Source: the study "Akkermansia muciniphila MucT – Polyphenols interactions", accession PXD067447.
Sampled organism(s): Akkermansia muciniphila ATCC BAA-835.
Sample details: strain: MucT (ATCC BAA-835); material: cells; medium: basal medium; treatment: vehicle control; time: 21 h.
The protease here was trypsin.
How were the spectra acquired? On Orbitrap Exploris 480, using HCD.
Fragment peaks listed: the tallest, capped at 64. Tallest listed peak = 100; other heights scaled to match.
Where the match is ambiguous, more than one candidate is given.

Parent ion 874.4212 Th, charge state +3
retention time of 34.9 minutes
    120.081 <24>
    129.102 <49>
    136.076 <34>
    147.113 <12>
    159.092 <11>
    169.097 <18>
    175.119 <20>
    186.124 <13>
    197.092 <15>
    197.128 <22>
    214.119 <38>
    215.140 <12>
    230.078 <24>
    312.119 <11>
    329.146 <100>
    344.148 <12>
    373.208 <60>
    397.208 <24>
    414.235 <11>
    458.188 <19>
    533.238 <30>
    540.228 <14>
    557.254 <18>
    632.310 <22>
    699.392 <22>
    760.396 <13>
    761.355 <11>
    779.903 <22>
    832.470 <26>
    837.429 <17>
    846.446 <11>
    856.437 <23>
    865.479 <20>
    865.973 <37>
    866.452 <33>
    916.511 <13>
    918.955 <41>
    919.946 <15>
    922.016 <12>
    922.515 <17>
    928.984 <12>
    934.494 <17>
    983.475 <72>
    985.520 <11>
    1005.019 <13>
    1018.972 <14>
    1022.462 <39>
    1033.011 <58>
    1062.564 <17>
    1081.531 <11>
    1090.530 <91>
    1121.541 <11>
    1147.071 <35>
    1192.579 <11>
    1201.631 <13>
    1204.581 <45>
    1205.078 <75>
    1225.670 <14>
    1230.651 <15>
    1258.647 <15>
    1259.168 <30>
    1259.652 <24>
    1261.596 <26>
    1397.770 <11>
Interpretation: VNDLDVEYDRPIAVGGFEVGCPEK [very high, 99%]
Monoisotopic mass: 2620.2479 Da
Error: -2.3 ppm
Explained intensity: 65%
Cleavages seen: 17 of 23
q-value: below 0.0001
Protein match: PDZ domain-containing protein (Amuc_2107, B2UPN8)
Residues: 1174-1197
Taxon: Akkermansia muciniphila
Measured neutral mass: 2620.242 Da
Peak identities: 120.081 immonium F, 129.102 y1-H2O, 136.076 immonium Y, 147.113 y1, 186.124 a2, 197.092 b2-NH3, 214.119 b2, 230.078 int ND, 312.119 b3-NH3, 329.146 b3, 344.148 int DLD, 373.208 y3, 458.188 int NDLD, 533.238 y5, 540.228 b5-NH3, 557.254 b5, 632.310 y6, 761.355 y7, 779.903 y15++, 837.429 y16++, 918.955 y17++, 983.475 y18++, 1022.462 y10, 1033.011 y19++, 1081.531 y20-H2O++, 1090.530 y20++, 1121.541 y11, 1147.071 y21++, 1192.579 y12, 1204.581 y22++, 1205.078 y22++ M+1, 1261.596 y23++